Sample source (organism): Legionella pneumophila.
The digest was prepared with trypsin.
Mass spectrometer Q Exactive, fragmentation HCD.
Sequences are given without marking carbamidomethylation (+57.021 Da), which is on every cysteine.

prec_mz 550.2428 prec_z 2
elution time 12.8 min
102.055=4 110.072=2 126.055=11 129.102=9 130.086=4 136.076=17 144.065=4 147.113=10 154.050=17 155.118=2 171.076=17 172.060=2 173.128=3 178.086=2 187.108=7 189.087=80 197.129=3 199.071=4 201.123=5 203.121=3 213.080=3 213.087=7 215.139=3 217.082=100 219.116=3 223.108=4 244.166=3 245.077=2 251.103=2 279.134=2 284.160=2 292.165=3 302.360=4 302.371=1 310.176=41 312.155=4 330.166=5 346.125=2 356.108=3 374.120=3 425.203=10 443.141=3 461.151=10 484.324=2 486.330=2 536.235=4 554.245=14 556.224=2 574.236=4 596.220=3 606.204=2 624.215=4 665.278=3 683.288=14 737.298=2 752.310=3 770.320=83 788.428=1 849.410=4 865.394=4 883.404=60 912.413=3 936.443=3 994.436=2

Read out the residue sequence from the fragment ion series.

The precursor's neutral mass is 1098.471 Da, given m/z 550.2428 and charge 2+.

With water plus a proton (19.018) as the starting point, the y ladder from the C-terminus reads:
y1 147.113: +128.095 = K
y2 310.176: +163.063 = Y
y3 425.203: +115.027 = D
y4 554.245: +129.042 = E
y5 683.288: +129.043 = E
y6 770.320: +87.032 = S
y7 883.404: +113.084 = L/I
Final y -> MH+: 216.07 = maybe D + T, or E + S; order not shown

In the b series, reading runs from the N-terminus and begins at a proton (1.007):
b2 217.082: +216.075 = maybe D + T, or E + S; order not shown
b3 330.166: +113.084 = L/I

These singly charged ions give only part of the sequence: [gap 216.075]LSEEDYK. Each L may be isoleucine.

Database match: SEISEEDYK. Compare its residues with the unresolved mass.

- SE: calculated 216.075, observed 216.075
Total: 1098.472 Da calculated, 1098.471 Da from the precursor.

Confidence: 0.99
Fragment annotation: 217.08 b2, 770.32 y6, 189.09 a2, 883.40 y7, 310.18 y2, 136.08 imm Y, 683.29 y5, 554.25 y4, 425.20 y3, 147.11 y1, 461.15 int(SEED), 129.10 y1-H2O, 201.12 int(IS), 330.17 b3, 312.16 b3-H2O, 102.06 imm E, 865.39 y7-H2O, 536.24 y4-H2O, 199.07 b2-H2O, 130.09 y1-NH3, 292.17 y2-H2O, 173.13 int(IS-CO), 752.31 y6-H2O, 374.12 int(EED), 665.28 y5-H2O, 356.11 int(EED-H2O), 346.13 int(SEE), 245.08 int(ED), 994.44 y8-H2O